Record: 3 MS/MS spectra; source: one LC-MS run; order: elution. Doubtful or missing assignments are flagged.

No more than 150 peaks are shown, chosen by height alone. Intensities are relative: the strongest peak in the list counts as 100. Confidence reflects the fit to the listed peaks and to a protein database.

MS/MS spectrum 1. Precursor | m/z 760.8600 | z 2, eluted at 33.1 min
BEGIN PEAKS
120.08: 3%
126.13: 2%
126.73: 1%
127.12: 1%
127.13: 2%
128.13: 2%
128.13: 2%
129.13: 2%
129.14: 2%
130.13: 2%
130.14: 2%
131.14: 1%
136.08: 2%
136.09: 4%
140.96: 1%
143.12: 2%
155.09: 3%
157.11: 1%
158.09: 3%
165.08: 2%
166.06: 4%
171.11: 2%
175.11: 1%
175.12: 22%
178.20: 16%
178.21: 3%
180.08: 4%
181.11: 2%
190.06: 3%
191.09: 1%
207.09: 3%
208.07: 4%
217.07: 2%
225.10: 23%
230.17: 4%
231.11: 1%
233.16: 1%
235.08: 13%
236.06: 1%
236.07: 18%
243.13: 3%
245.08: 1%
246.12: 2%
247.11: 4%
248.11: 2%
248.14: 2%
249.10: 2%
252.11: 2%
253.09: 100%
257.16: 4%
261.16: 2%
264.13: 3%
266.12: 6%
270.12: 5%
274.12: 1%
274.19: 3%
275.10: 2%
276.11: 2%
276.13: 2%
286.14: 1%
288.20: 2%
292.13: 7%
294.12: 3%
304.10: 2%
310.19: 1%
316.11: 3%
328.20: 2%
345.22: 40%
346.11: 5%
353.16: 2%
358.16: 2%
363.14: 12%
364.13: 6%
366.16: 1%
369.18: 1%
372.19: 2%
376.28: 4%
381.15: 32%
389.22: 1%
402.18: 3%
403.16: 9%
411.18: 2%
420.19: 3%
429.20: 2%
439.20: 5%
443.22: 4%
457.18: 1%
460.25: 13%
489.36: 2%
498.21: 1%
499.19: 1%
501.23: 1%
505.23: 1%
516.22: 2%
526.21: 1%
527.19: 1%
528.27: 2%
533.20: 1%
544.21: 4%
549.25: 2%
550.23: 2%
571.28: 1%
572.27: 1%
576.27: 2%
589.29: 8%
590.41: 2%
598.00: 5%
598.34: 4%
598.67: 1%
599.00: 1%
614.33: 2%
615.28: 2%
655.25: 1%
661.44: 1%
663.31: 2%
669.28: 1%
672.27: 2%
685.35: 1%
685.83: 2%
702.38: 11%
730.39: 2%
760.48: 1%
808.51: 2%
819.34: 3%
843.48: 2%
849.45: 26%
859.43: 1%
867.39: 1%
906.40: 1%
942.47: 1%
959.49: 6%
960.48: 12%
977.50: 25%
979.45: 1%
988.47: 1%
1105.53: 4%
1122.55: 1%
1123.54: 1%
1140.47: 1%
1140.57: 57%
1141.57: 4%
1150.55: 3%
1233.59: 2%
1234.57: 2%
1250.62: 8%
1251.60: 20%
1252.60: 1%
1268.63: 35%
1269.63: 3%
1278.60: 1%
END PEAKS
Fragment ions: no assignments
Proposed peptide: no reliable match

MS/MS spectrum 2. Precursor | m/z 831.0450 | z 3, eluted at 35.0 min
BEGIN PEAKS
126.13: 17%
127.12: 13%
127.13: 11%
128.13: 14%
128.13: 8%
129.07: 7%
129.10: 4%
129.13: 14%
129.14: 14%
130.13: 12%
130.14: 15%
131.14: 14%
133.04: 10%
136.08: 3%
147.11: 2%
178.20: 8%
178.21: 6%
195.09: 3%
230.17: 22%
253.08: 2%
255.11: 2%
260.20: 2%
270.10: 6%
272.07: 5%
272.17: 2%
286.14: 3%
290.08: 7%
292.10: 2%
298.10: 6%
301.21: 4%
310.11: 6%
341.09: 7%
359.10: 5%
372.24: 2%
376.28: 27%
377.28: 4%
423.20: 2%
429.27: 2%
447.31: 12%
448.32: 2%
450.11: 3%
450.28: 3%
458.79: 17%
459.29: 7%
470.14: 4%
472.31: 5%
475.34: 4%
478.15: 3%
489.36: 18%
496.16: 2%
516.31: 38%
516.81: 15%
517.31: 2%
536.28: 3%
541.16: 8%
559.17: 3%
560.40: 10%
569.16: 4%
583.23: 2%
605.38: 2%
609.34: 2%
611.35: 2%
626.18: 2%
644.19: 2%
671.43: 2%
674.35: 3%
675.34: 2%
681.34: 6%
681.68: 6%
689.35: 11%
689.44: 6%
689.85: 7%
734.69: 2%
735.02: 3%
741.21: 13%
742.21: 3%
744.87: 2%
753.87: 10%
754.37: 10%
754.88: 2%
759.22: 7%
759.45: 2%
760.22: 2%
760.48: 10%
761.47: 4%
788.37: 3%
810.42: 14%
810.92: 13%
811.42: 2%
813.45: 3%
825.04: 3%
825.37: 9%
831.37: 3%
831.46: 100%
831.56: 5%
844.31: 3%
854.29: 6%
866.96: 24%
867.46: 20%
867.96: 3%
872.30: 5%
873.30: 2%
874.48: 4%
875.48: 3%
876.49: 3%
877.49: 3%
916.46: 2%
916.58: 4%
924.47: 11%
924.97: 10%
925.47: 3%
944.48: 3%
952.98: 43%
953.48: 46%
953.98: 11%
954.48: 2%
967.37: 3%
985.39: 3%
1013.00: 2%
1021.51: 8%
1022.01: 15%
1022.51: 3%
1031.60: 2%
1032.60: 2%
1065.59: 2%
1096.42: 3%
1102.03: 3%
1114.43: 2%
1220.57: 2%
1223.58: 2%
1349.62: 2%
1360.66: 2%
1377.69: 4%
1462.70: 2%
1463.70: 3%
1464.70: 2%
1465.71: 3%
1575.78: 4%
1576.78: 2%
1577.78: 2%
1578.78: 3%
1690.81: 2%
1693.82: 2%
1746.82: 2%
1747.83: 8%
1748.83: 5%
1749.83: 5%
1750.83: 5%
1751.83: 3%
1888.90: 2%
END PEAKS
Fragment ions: no assignments
Proposed peptide: not identified

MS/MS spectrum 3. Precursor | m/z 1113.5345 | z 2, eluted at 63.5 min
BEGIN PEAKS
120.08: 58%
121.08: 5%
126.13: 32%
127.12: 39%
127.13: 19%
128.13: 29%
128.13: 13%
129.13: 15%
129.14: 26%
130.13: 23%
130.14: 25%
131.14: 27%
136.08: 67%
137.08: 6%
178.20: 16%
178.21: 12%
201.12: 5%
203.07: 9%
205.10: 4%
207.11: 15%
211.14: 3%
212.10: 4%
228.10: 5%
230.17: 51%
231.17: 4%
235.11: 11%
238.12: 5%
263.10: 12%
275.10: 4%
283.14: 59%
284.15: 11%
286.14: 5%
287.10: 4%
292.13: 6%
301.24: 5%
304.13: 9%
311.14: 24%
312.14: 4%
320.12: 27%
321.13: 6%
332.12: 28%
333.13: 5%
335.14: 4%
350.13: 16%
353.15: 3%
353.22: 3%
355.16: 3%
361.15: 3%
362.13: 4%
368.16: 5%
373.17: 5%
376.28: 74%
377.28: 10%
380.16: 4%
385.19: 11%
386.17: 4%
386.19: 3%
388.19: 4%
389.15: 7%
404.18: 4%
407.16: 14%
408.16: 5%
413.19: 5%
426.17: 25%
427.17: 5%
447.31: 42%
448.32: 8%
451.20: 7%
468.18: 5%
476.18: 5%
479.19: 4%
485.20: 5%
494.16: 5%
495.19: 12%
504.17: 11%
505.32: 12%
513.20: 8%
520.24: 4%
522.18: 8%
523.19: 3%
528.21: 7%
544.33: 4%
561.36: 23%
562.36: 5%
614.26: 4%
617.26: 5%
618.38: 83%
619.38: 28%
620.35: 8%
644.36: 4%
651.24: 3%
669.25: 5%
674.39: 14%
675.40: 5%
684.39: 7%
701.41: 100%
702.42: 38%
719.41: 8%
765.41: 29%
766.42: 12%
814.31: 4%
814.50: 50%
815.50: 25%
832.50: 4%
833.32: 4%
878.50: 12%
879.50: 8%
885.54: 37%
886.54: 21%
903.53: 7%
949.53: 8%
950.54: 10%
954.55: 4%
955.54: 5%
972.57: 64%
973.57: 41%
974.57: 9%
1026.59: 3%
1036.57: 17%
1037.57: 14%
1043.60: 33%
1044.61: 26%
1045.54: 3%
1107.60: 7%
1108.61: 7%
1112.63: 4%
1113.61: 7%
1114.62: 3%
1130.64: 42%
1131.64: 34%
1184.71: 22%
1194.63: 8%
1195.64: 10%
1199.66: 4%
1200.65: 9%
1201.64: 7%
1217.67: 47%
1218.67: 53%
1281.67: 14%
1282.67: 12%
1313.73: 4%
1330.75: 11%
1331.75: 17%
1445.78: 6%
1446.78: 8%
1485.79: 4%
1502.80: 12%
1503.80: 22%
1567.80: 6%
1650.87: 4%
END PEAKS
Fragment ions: no assignments
Proposed peptide: no reliable match

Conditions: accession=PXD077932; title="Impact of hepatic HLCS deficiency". The sample originates from Mus musculus. Conditions of this sample: run type: fraction series; material: liver; genotype: Hlcs floxed; time: 24 h fasted; tmt mix: eGFP-injected control and iCre-injected Hlcs liver knockout; fraction: 1. Protein digestion was performed with trypsin. Tandem mass spectra were obtained on Orbitrap Fusion Lumos by means of HCD fragmentation.